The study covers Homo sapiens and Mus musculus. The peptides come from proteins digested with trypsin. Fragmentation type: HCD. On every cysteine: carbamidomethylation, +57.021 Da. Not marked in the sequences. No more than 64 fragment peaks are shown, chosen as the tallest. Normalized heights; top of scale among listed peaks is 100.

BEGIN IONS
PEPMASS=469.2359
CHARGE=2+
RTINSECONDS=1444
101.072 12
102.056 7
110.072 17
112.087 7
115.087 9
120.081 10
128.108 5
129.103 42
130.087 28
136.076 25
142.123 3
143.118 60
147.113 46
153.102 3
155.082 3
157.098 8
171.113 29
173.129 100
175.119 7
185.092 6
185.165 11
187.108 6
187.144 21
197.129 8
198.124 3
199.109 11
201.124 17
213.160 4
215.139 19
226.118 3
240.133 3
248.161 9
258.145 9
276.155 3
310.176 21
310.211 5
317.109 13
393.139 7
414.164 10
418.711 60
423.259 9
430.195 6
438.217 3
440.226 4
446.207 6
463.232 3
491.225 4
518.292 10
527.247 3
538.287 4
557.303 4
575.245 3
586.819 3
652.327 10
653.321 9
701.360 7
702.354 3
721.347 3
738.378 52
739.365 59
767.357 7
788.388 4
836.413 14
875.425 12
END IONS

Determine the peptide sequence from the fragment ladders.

A precursor at m/z 469.2359 with charge 2+ means a neutral mass of 936.457 Da.

Reading from the C-terminal end, the y series starts at water plus a proton (19.018):
y1 147.113: +128.095 = K
y2 310.176: +163.063 = Y
y3 423.259: +113.083 = L/I
y4 538.287: +115.028 = D
y5 652.327: +114.040 = N
y6 739.365: +87.038 = S
y7 836.413: +97.048 = P
The last y ion falls 101.05 short of MH+, which corresponds to T

Match: TPSNDLYK, calculated mass 936.455 Da. The mass differences alone cannot distinguish L from I.

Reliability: 0.99
What each peak is: 129.103 is y(1)-H2O | 130.087 is y(1)-NH3 | 136.076 is imm(Y) | 147.113 is y(1) | 171.113 is a(2) | 199.109 is b(2) | 258.145 is a(3) | 310.176 is y(2) | 317.109 is int(SND) | 414.164 is int(PSND) | 418.711 is y(7)++ | 423.259 is y(3) | 430.195 is int(SNDL) | 527.247 is int(PSNDL) | 538.287 is y(4) | 652.327 is y(5) | 721.347 is y(6)-H2O | 739.365 is y(6) | 836.413 is y(7)